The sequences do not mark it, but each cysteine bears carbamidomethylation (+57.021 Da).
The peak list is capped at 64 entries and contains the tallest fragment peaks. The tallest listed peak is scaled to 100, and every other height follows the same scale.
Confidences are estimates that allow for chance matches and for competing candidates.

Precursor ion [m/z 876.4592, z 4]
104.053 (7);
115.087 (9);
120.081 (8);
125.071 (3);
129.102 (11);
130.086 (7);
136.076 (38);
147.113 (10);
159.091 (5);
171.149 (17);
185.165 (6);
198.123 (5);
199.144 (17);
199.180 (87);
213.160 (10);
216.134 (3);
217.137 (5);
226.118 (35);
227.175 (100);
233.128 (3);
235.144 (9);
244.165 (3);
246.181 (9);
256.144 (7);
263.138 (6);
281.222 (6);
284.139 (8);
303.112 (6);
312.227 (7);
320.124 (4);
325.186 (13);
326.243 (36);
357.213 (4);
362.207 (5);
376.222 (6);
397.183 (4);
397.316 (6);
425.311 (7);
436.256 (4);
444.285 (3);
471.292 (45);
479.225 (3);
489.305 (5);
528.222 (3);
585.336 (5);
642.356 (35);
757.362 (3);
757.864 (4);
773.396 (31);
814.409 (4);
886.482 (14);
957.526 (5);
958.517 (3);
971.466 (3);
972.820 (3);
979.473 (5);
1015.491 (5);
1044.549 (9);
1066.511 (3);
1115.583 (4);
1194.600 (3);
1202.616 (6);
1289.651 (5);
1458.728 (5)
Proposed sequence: LLVVYPWTQRYFSKFGDLSSASAIMGNPQVK
Estimated probability: 99%
Modified residues: none; Formula: C163H248N40O44S; Monoisotopic mass: 3501.8119 Da; Mass error: -1.2 ppm; Intensity explained: 87%; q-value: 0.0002; Residues whose order the peaks leave open: Y5-L18, P28-Q29
Interpreted peaks: 227.175 is b2, 199.180 is a2, 471.292 is y4, 136.076 is immonium Y, 326.243 is b3, 226.118 is internal-PQ, 642.356 is y6, 773.396 is y7, 171.149 is internal-VV-CO, 199.144 is internal-VV, 886.482 is y8, 325.186 is internal-PQV, 129.102 is y1-H2O, 147.113 is y1, 213.160 is internal-LV, 235.144 is internal-VY-CO, 1044.549 is y10, 246.181 is y2, 284.139 is internal-PW, 120.081 is immonium F, 425.311 is b4, 312.227 is internal-LVV, 256.144 is internal-PW-CO, 130.086 is y1-NH3, 104.053 is immonium M, 303.112 is internal-MGN, 263.138 is internal-VY, 397.316 is a4, 185.165 is internal-LV-CO, 1202.616 is y12, 585.336 is y5, 1289.651 is y13, 198.123 is internal-PQ-CO, 362.207 is internal-VVY, 957.526 is y9, 159.091 is immonium W, 397.183 is internal-GNPQ, 320.124 is internal-FGD, 1115.583 is y11, 357.213 is y3-NH3, 216.134 is internal-SK

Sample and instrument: This sample is of Rattus norvegicus origin. Recorded for this sample: method: nanoLC-MS/MS, data-dependent acquisition, label-free. Enzymatic digestion was performed using trypsin.